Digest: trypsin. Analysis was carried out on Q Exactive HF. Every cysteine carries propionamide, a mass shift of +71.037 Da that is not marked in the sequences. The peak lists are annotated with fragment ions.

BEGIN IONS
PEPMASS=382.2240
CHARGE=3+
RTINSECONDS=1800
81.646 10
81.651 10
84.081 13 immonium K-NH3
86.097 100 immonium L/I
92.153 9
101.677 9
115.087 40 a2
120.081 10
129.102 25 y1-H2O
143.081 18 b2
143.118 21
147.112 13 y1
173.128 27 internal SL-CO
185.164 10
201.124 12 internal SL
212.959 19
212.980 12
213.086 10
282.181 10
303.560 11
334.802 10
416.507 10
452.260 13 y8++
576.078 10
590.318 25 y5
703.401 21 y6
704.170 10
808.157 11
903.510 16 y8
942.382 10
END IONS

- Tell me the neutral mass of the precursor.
  1143.650 Da, from (m/z − 1.00728) × 3.

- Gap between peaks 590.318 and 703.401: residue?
  Measured gap 113.083 versus residue mass 113.084: a match to leucine or isoleucine (L/I).

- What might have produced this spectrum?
  #1 AAVSLLGEEKK | 99%

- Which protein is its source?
  Receptor expression-enhancing protein 5 (REEP5, Q29RM3), residues 177 to 187.

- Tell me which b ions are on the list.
  b2.

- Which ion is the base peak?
  The identity of the m/z 86.097 peak is immonium L/I: the immonium ion of leucine or isoleucine.